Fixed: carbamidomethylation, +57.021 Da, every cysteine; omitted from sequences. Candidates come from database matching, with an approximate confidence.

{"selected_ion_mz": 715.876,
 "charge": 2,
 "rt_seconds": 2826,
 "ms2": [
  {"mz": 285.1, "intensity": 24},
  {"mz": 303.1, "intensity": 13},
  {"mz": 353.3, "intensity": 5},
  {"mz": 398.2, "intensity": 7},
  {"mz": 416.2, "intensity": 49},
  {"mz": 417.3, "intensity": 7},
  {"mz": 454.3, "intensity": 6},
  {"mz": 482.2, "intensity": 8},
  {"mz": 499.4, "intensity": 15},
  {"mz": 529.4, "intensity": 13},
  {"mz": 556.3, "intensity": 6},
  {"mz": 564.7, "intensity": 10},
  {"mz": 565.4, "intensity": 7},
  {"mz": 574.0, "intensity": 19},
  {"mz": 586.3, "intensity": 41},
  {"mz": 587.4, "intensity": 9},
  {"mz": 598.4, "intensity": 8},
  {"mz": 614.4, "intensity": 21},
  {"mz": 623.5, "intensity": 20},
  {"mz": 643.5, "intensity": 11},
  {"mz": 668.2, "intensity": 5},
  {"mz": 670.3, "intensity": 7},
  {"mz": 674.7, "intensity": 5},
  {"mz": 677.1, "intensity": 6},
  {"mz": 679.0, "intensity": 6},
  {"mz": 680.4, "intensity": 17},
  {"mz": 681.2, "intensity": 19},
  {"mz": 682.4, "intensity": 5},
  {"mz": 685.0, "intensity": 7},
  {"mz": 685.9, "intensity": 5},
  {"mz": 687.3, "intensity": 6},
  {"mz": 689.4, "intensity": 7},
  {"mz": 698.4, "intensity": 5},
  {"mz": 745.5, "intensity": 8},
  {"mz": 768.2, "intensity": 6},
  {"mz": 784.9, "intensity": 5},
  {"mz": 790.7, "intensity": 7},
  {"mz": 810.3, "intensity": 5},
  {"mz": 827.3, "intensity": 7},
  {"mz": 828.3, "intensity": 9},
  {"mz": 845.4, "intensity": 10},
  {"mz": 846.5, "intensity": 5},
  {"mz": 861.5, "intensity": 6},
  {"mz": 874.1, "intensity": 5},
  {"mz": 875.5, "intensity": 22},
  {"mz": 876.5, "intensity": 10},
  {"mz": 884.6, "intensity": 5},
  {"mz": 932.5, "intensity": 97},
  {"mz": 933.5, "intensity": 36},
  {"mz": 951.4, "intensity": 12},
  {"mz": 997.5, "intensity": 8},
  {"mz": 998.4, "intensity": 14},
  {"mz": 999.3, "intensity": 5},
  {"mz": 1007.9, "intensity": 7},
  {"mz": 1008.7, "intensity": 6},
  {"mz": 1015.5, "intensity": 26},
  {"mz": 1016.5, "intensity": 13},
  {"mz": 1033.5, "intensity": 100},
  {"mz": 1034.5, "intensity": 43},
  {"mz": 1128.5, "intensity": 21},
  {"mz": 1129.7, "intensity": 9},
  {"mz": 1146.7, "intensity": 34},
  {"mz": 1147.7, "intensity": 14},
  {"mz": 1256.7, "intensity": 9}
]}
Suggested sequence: ANVLTGCEGILQR (prob. 99%)
PTMs: only the fixed ones
Molecular formula: C59H103N19O20S
Calculated mass: 1429.7347 Da
Matched intensity: 78%
Source protein: Aldo/keto reductase (Q27SQ2)
Precursor neutral mass: 1429.737 Da
Order taken from the database: C7-E8
Peak labels:
  285.1 b3
  303.1 y2
  398.2 b4
  416.2 y3
  417.3 y3 iso1
  482.2 b5-NH3
  499.4 b5
  529.4 y4
  556.3 b6
  574.0 y10++
  586.3 y5
  587.4 y5 iso1
  614.4 y11-H2O++
  623.5 y11++
  680.4 y12++
  827.3 b8-H2O
  828.3 b8-NH3
  845.4 b8
  846.5 b8 iso1
  875.5 y7
  876.5 y7 iso1
  932.5 y8
  933.5 y8 iso1
  997.5 b10-H2O
  998.4 b10-NH3
  999.3 b10-NH3 iso1
  1015.5 b10
  1033.5 y9
  1034.5 y9 iso1
  1128.5 b11
  1129.7 b11 iso1
  1146.7 y10
  1147.7 y10 iso1
  1256.7 b12

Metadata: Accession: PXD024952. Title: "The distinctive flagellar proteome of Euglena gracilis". Organism(s): Euglena gracilis. Sample conditions: strain: Z1; medium: Hutner's medium; material: flagellar fraction. For digestion, trypsin was used. Recorded with CID fragmentation (instrument: LTQ Orbitrap Velos). Fragment masses are of low resolution, good to about 0.5 m/z.